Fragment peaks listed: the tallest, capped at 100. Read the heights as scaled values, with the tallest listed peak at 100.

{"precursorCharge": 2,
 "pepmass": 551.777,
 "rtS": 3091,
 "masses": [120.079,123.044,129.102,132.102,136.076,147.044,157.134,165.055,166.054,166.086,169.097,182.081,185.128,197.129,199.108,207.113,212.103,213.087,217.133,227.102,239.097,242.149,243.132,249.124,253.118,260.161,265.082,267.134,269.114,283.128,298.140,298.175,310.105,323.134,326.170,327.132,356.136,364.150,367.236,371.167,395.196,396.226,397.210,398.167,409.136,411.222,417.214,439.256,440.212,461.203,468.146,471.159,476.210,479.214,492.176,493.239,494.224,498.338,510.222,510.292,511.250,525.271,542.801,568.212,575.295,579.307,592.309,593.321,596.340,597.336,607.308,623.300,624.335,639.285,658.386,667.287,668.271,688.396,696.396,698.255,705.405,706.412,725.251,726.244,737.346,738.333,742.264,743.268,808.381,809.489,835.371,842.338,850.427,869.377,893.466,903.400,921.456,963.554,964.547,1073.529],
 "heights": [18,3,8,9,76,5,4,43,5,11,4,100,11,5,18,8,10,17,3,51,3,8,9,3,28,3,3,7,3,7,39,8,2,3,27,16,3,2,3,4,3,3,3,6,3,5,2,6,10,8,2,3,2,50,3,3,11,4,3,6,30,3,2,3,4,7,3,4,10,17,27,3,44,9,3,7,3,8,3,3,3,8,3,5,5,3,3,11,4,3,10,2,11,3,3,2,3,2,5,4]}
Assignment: IANPDIPEAY (confident)
Modified residues: none | Formula: C50H75N11O17 | Explained intensity: 61% | Species: Homo sapiens | Neutral mass: 1101.539 Da
Peak labels: 182.081 is y1, 253.118 is y2, 479.214 is y4, 185.128 is b2, 396.226 is b4, 511.250 is b5, 624.335 is b6, 850.427 is b8, 364.150 is y3-H2O, 461.203 is y4-H2O, 493.239 is b5-H2O, 494.224 is b5-NH3, 607.308 is b6-NH3, 157.134 is a2, 596.340 is a6, 199.108 is int(PE-CO), 212.103 is int(NP), 213.087 is int(PD), 227.102 is int(PE), 298.140 is int(PEA), 326.170 is int(PDI), 327.132 is int(NPD), 398.167 is int(ANPD), 411.222 is int(IPEA), 440.212 is int(NPDI), 623.300 is int(PDIPEA), 136.076 is immonium Y

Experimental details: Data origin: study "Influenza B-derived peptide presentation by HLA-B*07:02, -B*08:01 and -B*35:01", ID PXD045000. Species of origin: Homo sapiens. Experimental condition: strain: C1R.B*35:01; material: B-lymphoblastoid cells; genotype: transfected with HLA-B*35:01; treatment: uninfected; extract: HLA class I peptides immunopurified with W6/32 antibody; fraction: pool 5. Keep in mind that nobody digested this sample with a protease before measuring it. The peptides were measured on Q Exactive.